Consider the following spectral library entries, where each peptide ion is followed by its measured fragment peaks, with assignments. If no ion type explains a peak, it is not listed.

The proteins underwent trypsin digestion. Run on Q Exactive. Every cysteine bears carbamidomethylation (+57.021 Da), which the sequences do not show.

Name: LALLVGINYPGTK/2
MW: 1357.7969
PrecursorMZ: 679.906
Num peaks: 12
129.103 42 y1-H2O+
136.075 19 Imm-Y
147.113 20 y1+
157.134 18 a2+
185.129 68 b2+
199.180 17 internal LL-CO
227.176 17 internal LL
298.214 85 b3+
402.234 100 y4+
849.451 98 y8+
948.514 64 y9+
1061.597 16 y10+
Estimated probability: 0.99

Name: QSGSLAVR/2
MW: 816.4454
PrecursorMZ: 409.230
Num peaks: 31
101.071 12 a1+
112.087 4 Imm-R-NH3
117.066 14 internal SG-CO
143.118 10 internal AV-CO
145.060 7 internal SG
157.134 32 internal LA-CO
158.092 14 y1-NH3+
171.112 8 internal AV
173.128 8 internal SL-CO
175.119 100 y1+
185.129 25 internal LA
188.102 8 a2+
198.088 14 b2-H2O+
199.071 11 b2-NH3+
201.124 14 internal SL
229.658 3 y4++
257.161 4 y2-NH3+
273.118 2 b3+
274.188 19 y2+
292.679 4 y6-H2O++
328.198 2 y3-NH3+
329.183 4 internal GSLA
343.124 14 b4-NH3+
345.224 72 y3+
400.225 67 parent-H2O++
458.309 40 y4+
526.261 8 b6-H2O+
545.340 20 y5+
602.364 64 y6+
671.378 7 y7-H2O+
689.395 31 y7+
Estimated probability: 0.99

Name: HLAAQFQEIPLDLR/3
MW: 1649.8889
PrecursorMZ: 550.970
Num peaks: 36
101.071 15 Imm-Q
102.055 10 Imm-E
110.071 12 Imm-H
120.081 52 Imm-F
175.119 14 y1+
183.149 8 internal IP-CO
211.144 2 internal IP
223.155 7 a2+
251.149 15 b2+
258.108 7 internal QE
261.145 6 b5++
271.176 2 y2-NH3+
276.133 10 internal QF
288.203 73 y2+
304.177 6 b3-H2O+
307.186 14 y5++
322.187 7 b3+
326.171 10 internal PLD
334.679 5 b6++
393.224 15 b4+
403.228 7 y3+
405.176 2 internal FQE
463.231 2 b8++
493.286 2 a5+
516.314 7 y4+
521.282 47 b5+
596.342 5 y5-NH3+
613.366 100 y5+
640.360 2 a6+
651.331 5 b6-NH3+
668.352 20 b6+
726.454 12 y6+
796.409 11 b7+
855.495 19 y7+
908.423 2 b8-NH3+
925.455 25 b8+
Estimated probability: 0.99

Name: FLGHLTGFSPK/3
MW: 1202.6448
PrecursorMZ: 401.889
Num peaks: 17
110.072 19 Imm-H
120.081 100 Imm-F
129.102 18 y1-H2O+
130.086 10 y1-NH3+
147.113 28 y1+
233.164 10 a2+
244.166 14 y2+
308.171 12 internal LGH
331.196 2 y3+
443.746 5 y8++
455.241 2 b4+
472.252 3 y9++
528.792 3 y10++
535.284 2 y5+
618.321 2 y6-H2O+
636.329 10 y6+
749.422 11 y7+
Estimated probability: 0.99